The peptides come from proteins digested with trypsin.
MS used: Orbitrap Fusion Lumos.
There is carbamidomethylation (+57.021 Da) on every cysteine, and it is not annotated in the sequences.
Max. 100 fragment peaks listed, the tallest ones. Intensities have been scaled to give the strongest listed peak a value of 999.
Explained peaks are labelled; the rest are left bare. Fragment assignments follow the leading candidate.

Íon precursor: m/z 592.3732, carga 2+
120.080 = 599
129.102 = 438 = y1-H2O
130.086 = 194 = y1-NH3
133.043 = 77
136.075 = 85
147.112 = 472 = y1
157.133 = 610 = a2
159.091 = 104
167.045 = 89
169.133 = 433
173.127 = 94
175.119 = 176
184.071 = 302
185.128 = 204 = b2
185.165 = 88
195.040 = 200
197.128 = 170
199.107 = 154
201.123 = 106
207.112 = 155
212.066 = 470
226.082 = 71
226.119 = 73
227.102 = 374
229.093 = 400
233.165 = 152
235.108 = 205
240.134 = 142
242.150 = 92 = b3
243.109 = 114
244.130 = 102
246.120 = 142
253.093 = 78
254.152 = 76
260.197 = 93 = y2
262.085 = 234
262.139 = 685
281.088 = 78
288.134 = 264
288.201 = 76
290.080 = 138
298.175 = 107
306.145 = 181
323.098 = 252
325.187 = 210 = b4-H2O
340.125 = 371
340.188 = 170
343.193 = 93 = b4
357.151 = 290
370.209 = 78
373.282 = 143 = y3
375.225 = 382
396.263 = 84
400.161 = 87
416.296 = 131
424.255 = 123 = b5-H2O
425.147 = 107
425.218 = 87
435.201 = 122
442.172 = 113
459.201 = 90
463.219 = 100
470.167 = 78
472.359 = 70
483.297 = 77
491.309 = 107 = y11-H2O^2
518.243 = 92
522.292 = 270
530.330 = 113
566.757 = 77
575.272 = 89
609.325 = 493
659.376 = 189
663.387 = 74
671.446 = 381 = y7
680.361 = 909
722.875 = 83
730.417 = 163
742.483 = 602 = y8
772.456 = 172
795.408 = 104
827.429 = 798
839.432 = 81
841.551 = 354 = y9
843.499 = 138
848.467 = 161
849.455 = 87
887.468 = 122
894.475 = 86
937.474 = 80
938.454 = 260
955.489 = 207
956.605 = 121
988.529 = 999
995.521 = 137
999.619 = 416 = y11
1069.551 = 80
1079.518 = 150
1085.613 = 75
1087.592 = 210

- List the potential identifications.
  ALGTVAGAAVLLK
Probability correct: 99%

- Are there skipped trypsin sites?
  Count: 0.